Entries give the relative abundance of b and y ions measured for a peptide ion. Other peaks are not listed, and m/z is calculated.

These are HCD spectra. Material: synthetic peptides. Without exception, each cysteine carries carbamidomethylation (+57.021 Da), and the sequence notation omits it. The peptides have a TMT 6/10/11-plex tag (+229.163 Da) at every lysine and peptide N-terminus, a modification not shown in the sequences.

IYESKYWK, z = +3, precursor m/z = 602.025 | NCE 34
343.254	80	b1
376.276	45	y1
506.318	19	b2
540.329	36	b5++
541.842	13	y4++
562.355	37	y2
585.358	80	y5++
621.860	33	b6++
635.360	31	b3
649.879	25	y6++
714.900	14	b7++
725.418	20	y3
731.411	100	y7++

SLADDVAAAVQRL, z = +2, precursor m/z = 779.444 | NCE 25
288.203	6	y2
317.202	21	b1
416.262	7	y3
430.286	26	b2
501.323	16	b3
515.330	7	y4
586.367	7	y5
616.350	69	b4
657.404	9	y6
713.896	42	b12++
728.441	16	y7
731.377	100	b5
827.510	88	y8
830.446	16	b6
901.483	11	b7
942.537	53	y9
972.520	12	b8
1043.557	15	b9
1057.564	12	y10
1128.601	14	y11
1142.625	11	b10
1241.685	9	y12

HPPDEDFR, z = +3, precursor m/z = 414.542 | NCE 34
175.119	12	y1
184.118	10	b1++
232.645	3	b2++
322.187	86	y2
338.684	8	b4++
367.229	100	b1
389.672	15	y6++
403.206	3	b5++
437.214	6	y3
438.198	18	y7++
460.719	7	b6++
464.282	3	b2
566.257	17	y4
681.284	16	y5
778.337	46	y6
875.389	2	y7